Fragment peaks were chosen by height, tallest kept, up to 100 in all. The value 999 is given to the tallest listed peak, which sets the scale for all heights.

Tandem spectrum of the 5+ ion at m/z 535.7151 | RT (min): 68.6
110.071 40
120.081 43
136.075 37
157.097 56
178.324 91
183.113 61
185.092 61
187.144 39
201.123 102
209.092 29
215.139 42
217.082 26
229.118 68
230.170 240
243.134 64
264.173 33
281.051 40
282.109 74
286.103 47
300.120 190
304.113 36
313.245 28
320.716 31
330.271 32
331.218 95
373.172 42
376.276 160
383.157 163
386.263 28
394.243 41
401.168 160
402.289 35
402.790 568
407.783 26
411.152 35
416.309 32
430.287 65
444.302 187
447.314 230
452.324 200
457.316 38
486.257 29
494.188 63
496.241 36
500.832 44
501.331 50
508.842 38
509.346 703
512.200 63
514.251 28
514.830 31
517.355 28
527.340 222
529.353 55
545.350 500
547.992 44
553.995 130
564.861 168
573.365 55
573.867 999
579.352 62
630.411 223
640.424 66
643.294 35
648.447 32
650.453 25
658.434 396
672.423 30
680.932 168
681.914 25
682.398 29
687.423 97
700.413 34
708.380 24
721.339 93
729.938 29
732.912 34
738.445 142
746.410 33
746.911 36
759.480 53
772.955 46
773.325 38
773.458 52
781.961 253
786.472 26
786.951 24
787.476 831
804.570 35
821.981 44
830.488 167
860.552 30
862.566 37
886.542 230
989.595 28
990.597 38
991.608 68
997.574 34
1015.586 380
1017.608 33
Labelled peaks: 157.097 (internal-PS-CO), 185.092 (internal-PS), 187.144 (internal-IT-CO), 201.123 (internal-EV-CO), 215.139 (internal-IT), 217.082 (internal-DT), 229.118 (internal-EV), 230.170 (intact tag), 243.134 (internal-LE), 282.109 (internal-PSD-H2O), 286.103 (internal-SDT-H2O), 300.120 (internal-PSD), 304.113 (internal-SDT), 331.218 (b1), 376.276 (y1), 401.168 (internal-PSDT), 402.790 (y3^2+), 416.309 (a2), 430.287 (y2-NH3), 444.302 (b2), 447.314 (y2), 452.324 (y4^2+), 500.832 (y5-NH3^2+), 501.331 (y5-NH3^2+ isotope), 509.346 (y5^2+), 514.251 (internal-PSDTI), 517.355 (a3), 527.340 (b3-H2O), 545.350 (b3), 553.995 (y11^3+), 564.861 (y6-H2O^2+), 573.867 (y6^2+), 630.411 (y7^2+), 640.424 (b4-H2O), 643.294 (internal-PSDTIE), 658.434 (b4), 672.423 (y8-NH3^2+), 680.932 (y8^2+), 729.938 (y9-NH3^2+), 738.445 (y9^2+), 759.480 (a5), 772.955 (y10-H2O^2+), 773.458 (y10-H2O^2+ isotope), 781.961 (y10^2+), 787.476 (b5), 804.570 (y3), 821.981 (y11-NH3^2+), 830.488 (y11^2+), 886.542 (b6), 997.574 (b7-H2O), 1015.586 (b7)
Leading candidate: [+229.1629]-TITLEVEPSDTIENVK[+229.1629]AK[+229.1629] 0.99
Mods: a TMT 6/10/11-plex tag on the N-terminus, a TMT 6/10/11-plex tag on K16 and a TMT 6/10/11-plex tag on K18 | Calculated monoisotopic mass: 2673.5409 Da | Precursor mass error: -0.7 ppm | Explained intensity: 81% | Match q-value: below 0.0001 | Order not fixed by the main ion series: none

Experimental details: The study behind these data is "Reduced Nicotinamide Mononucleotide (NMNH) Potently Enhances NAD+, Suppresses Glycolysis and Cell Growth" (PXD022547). The sample was taken from Homo sapiens. The study tests whether reduced nicotinamide mononucleotide (NMNH) raises NAD+ and NADH more strongly than NMN and how it affects glycolysis, the TCA cycle and cell growth. Proteomics of human cultured cells treated with NMNH or control used TMT sixplex labelling, so each run holds a mix of conditions, apparently split into HPLC fractions. Recorded for this sample: material: cultured cells. Peptides were generated by digestion with trypsin. Mass spectrometer Orbitrap Fusion Lumos, fragmentation HCD.